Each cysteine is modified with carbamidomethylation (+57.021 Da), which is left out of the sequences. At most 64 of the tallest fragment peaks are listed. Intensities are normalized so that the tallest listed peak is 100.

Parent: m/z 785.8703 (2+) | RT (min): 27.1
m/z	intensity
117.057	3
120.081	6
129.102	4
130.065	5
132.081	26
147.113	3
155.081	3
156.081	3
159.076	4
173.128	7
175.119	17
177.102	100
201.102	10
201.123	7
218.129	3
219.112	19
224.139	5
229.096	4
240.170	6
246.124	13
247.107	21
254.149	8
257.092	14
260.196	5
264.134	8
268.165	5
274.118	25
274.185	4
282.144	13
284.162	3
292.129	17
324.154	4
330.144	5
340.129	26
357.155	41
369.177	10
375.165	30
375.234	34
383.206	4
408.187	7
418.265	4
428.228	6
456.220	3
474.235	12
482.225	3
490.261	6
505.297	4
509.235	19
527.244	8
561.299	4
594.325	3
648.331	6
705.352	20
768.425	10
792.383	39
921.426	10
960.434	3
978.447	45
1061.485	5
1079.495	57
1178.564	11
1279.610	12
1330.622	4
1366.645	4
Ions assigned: no assignments
Putative IDs: no peptide assigned

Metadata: Sample conditions: genotype: wild type. Proteolysis: trypsin. Precursor fragmentation: HCD.